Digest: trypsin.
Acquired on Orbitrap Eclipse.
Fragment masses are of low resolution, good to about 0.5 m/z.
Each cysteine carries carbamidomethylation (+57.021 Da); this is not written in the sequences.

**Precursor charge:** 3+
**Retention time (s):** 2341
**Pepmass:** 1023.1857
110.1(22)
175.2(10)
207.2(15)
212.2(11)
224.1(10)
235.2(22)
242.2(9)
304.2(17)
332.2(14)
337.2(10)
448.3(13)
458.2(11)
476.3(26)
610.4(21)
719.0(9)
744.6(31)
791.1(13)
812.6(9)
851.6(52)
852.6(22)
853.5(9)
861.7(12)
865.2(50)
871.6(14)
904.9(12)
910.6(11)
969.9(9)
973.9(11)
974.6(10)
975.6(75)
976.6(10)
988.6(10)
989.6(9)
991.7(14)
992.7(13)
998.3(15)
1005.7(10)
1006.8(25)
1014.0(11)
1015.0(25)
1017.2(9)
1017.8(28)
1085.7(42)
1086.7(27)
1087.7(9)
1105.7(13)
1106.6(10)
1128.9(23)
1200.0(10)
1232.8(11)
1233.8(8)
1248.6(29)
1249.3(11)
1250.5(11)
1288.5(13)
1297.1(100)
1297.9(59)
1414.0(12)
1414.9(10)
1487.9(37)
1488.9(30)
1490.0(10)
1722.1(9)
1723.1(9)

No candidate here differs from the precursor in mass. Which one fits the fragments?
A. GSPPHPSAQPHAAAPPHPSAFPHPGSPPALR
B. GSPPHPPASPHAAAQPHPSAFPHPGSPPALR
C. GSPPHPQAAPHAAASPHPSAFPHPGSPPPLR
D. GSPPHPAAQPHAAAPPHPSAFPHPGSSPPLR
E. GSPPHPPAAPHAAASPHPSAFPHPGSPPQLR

It's E: GSPPHPPAAPHAAASPHPSAFPHPGSPPQLR. b and y ions matched: 6 for A, 7 for B, 7 for C, 8 for D and 22 for E.

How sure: 0.99
Peaks accounted for: 175.2 (y1) | 610.4 (y5) | 851.6 (y8) | 988.6 (y9) | 1085.7 (y10) | 1232.8 (y11) | 1487.9 (y14) | 744.6 (y14++) | 1722.1 (y16) | 861.7 (y16++) | 904.9 (y17++) | 1128.9 (y22++) | 1200.0 (y24++) | 1248.6 (y25++) | 1297.1 (y26++) | 865.2 (y26+++) | 1414.0 (y28++) | 242.2 (b3) | 476.3 (b5) | 812.6 (b9) | 791.1 (b17++) | 224.1 (b3-H2O) | 458.2 (b5-H2O) | 975.6 (y29+++ or y19++) | 110.1 (immonium H) | 852.6 (y8 13C) | 1086.7 (y10 13C) | 1233.8 (y11 13C) | 1488.9 (y14 13C) | 1723.1 (y16 13C)